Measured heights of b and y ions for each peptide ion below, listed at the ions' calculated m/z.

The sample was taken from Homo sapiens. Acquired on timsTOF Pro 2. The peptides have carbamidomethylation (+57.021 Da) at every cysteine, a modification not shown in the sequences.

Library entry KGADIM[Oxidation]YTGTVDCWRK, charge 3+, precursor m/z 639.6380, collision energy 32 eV
432.213|186 y6(2+)
448.713|610 b8(2+)
477.223|999 b9(2+)
482.737|745 y7(2+)
485.272|339 b5
632.307|466 b6
649.324|770 y4
764.351|584 y5
795.371|457 b7
863.419|288 y6
894.906|576 y15(2+)
896.418|483 b8
964.467|220 y7
1021.488|440 y8
1054.487|186 b10
1122.536|76 y9
1268.583|76 b12

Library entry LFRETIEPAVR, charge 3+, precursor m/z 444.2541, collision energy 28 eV
274.187|97 y2
286.164|42 y5(2+)
324.179|112 b5(2+)
345.224|272 y3
417.261|108 b3
442.277|999 y4
535.801|141 y9(2+)
546.303|113 b4
571.320|162 y5
609.336|177 y10(2+)
647.351|374 b5
684.404|155 y6
760.435|333 b6
785.452|126 y7
889.478|64 b7
914.494|14 y8

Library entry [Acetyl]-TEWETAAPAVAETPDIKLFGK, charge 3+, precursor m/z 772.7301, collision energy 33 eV
351.203|510 y3
459.187|603 b3
574.322|697 y10(2+)
588.230|670 b4
659.374|490 y12(2+)
689.278|60 b5
743.419|644 y14(2+)
760.315|315 b6
778.938|831 y15(2+)
831.352|154 b7
864.980|999 y17(2+)
917.545|188 y8
929.501|623 y18(2+)
1018.593|67 y9

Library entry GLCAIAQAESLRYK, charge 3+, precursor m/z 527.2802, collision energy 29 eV
497.769|901 y8(2+)
533.288|478 y9(2+)
579.361|576 y4
625.349|999 y11(2+)
666.393|543 y5
705.364|890 y12(2+)
795.436|825 y6
866.473|869 y7
994.532|521 y8
1065.569|423 y9
1178.653|467 y10
1249.690|304 y11

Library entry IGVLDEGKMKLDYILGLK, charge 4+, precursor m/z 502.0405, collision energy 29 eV
317.218|768 y3
543.386|878 y5
706.450|538 y6
754.431|670 y13(2+)
811.945|571 y14(2+)
812.451|999 b8
821.477|768 y7
934.561|406 y8
1062.656|604 y9
1193.696|626 y10

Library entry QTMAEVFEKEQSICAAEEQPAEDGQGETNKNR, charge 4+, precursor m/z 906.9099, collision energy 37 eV
289.162|717 y2
361.154|572 b3
432.191|387 b4
502.249|451 y9(2+)
531.300|210 y4
559.763|516 y10(2+)
561.234|81 b5
624.284|451 y11(2+)
632.347|540 y5
660.302|427 b6
661.308|483 b11(2+)
704.824|322 b12(2+)
708.329|830 y13(2+)
761.366|403 b13(2+)
772.358|999 y14(2+)
818.411|395 y7
836.880|483 y15(2+)
901.401|660 y16(2+)
936.413|516 b8
936.920|620 y17(2+)
972.438|467 y18(2+)
1003.492|379 y9
1041.461|89 b18(2+)
1052.453|991 y19(2+)
1108.995|370 y20(2+)
1118.518|403 y10
1152.511|370 y21(2+)
1247.561|81 y11
1281.062|798 y23(2+)
1318.598|612 y12

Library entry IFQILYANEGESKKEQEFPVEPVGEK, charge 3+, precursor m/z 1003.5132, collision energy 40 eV
333.177|496 y3
389.218|610 b3
432.245|488 y4
502.302|625 b4
529.298|541 y5
615.386|511 b5
658.341|458 y6
757.409|351 y7
778.450|351 b6
854.462|458 y8
865.952|579 y15(2+)
939.983|579 b16(2+)
958.984|519 y17(2+)
963.530|587 b8
1004.505|999 b17(2+)
1080.526|663 y19(2+)
1116.045|374 y20(2+)
1130.573|389 y10
1176.099|488 b20(2+)
1197.577|785 y21(2+)
1254.119|656 y22(2+)
1310.661|503 y23(2+)
1338.681|473 b23(2+)
1431.714|519 b25(2+)